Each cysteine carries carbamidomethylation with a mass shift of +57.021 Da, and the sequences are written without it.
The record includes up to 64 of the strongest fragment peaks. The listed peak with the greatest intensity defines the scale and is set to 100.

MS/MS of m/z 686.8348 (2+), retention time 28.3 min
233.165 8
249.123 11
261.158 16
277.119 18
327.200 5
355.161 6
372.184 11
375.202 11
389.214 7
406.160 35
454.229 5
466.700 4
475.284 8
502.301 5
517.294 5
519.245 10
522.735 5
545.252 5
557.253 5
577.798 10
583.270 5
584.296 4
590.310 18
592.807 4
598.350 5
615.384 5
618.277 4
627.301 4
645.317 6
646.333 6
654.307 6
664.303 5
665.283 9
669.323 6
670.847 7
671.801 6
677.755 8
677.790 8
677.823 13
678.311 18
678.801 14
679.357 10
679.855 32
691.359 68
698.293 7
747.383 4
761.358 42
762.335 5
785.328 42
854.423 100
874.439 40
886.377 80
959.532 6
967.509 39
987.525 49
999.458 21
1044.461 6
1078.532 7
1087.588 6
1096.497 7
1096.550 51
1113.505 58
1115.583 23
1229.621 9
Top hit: FEELYTDSQLK
Reliability: 99%
Modified residues: none; Calculated monoisotopic mass: 1371.6558 Da; Share of listed intensity explained: 36%; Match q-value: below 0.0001; Observed mass: 1371.655 Da; Order taken from the database: F1-E2, S8-K11
Annotation:
mz,ion
854.42,y7
691.36,y6
1096.55,y9
967.51,y8
406.16,b3
590.31,y5
277.12,b2
677.82,parent-H2O^2
249.12,a2
519.25,b4
475.28,y4
1078.53,y9-H2O
664.30,b5-H2O
Probably co-isolated: FINLTSDEGYSK [z=2] - b2 261.16, b3 375.20, y4 454.23, y5 583.27, y6 698.29, y7 785.33, y8 886.38, y9 999.46, y10 1113.51

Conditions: In terms of species, the sample is from Flavobacterium sp. F52. Experimental condition: material: whole cells; medium: minimal A medium with glucose. Proteins were digested with trypsin. The measurements were made on Orbitrap Fusion.